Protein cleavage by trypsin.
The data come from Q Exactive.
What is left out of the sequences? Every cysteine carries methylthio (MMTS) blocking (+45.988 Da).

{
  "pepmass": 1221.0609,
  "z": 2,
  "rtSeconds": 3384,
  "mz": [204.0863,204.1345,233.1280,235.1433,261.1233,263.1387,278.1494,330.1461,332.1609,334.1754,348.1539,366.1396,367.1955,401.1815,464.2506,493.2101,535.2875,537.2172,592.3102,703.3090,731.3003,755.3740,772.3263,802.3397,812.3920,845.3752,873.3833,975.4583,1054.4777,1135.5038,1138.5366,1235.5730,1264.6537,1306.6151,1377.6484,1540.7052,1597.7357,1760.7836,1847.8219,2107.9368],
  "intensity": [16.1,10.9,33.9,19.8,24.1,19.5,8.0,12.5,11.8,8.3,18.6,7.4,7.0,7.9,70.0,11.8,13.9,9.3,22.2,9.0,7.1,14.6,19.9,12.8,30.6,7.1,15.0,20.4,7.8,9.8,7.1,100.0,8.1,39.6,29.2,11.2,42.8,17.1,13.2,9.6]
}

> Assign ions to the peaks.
[(204.13, "y2"), (233.13, "int. PY-CO"), (235.14, "a2"), (261.12, "int. PY"), (263.14, "b2"), (330.15, "int. PYS-H2O"), (332.16, "int. APY"), (334.18, "b3"), (348.15, "int. PYS"), (367.20, "y3"), (464.25, "y4"), (535.29, "y5"), (592.31, "y6"), (731.30, "int. PYSYGY"), (755.37, "y7"), (812.39, "y8"), (975.46, "y9"), (1054.48, "y19 2+"), (1135.50, "b10"), (1138.54, "y10"), (1235.57, "y11"), (1306.62, "y12"), (1377.65, "y13"), (1540.71, "y14"), (1597.74, "y15"), (1760.78, "y16"), (1847.82, "y17"), (2107.94, "y19")]

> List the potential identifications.
YVAPYSYGYAAPYYGYGAPYGK (confidence 99%)

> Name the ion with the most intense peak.
m/z 1235.5730 corresponds to y11, i.e. the last 11 residues (PYYGYGAPYGK), charge 1+.

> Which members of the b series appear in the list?
b2, b3 and b10.

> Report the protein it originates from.
Cuticle protein 12.5-like isoform X1 (LOC103514025, A0A1S3D9B9), residues 155 to 176.

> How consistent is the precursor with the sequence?
Theoretical m/z 1221.0599; mass error +0.8 ppm.